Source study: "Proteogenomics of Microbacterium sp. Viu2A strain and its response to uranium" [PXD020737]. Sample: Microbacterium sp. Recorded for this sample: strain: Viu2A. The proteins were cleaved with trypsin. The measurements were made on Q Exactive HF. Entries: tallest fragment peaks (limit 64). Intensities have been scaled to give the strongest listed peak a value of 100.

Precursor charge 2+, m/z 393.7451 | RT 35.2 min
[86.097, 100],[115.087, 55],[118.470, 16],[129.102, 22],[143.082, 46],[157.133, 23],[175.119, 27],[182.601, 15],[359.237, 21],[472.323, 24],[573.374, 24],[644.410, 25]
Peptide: AAATLLAR (confidence 0.99)
Matched intensity: 81%
Cleavages seen: 5 of 7
Stretches of unproven order: L6-A7
Peak identities: 86.097 -> imm(L/I); 115.087 -> a2; 143.082 -> b2; 175.119 -> y1; 359.237 -> y3; 472.323 -> y4; 573.374 -> y5; 644.410 -> y6